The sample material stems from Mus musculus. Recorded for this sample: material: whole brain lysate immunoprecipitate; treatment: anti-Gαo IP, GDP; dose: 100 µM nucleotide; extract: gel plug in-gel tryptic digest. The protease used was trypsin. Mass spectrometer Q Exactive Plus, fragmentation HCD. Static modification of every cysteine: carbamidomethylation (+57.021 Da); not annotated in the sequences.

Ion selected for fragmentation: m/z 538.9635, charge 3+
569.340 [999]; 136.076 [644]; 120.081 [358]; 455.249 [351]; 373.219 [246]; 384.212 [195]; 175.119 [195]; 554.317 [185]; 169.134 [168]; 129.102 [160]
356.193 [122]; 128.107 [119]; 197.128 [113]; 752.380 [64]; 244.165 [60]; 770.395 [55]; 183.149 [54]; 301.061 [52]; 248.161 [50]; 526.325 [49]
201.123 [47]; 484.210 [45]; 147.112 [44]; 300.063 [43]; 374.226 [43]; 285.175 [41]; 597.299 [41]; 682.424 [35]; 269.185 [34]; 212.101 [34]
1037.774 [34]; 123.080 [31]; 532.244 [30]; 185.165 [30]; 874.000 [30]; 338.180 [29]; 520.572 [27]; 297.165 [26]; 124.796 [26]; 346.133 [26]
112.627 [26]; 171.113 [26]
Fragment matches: a1 at 128.107, imm(Y) at 136.076, internal PV-CO at 169.134, internal AV at 171.113, y1 at 175.119, internal PV at 197.128, b2 at 269.185, y5^2 at 285.175, y3-NH3 at 356.193, y3 at 373.219, b3 at 384.212, b4 at 455.249, a5 at 526.325, b5 at 554.317, y5 at 569.340, y6 at 682.424, b7-H2O at 752.380, b7 at 770.395
Top candidate: [+42.0106]-LLDAVDTYIPVPTR - good
Molecular formula: C74H119N17O23
Precursor mass error: +1.4 ppm
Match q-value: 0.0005
From protein: Elongation factor Tu, mitochondrial (Tufm, Q8BFR5)
Location: 239-252
Taxon: Mus musculus